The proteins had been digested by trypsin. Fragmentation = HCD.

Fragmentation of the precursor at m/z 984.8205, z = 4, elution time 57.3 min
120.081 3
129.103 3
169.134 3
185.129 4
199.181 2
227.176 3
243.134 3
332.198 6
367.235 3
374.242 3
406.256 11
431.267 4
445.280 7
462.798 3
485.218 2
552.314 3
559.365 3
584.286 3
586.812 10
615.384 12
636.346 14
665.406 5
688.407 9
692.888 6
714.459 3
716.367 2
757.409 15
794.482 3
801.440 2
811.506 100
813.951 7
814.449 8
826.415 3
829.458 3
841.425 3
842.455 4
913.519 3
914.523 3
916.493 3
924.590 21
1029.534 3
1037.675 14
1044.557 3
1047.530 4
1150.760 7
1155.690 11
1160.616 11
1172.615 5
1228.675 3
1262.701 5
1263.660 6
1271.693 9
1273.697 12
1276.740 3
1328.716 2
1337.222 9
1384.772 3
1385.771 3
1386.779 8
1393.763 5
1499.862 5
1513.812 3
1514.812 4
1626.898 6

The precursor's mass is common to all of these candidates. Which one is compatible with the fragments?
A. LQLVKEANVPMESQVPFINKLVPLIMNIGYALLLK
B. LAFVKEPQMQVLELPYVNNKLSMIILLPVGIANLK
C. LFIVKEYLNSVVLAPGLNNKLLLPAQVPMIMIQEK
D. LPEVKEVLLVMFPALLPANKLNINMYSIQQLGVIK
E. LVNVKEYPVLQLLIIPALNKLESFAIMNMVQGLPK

B

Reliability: high, 99%
Fragment annotation:
120.081 → immonium F
129.103 → y1-H2O
185.129 → b2
199.181 → internal II-CO
227.176 → internal II
243.134 → internal LE
332.198 → b3
367.235 → internal LPVG
374.242 → y3
406.256 → y8^2+
431.267 → b4
445.280 → y4
462.798 → y9^2+
485.218 → internal PQMQ
552.314 → internal PVGIAN
559.365 → b5
584.286 → internal PQMQV
586.812 → b10^2+
615.384 → y6
636.346 → b11^2+
688.407 → b6
692.888 → b12^2+
714.459 → y7
757.409 → b13^2+
794.482 → y8-NH3
811.506 → y8
813.951 → b14^2+
814.449 → b14^2+ M+1
913.519 → b8
914.523 → b8 M+1
924.590 → y9
1037.675 → y10
1044.557 → b9
1150.760 → y11
1155.690 → y21^2+
1172.615 → b10
1271.693 → b11
1337.222 → b23^2+
1384.772 → b12
1385.771 → b12 M+1
1393.763 → b24^2+
1513.812 → b13
1514.812 → b13 M+1
1626.898 → b14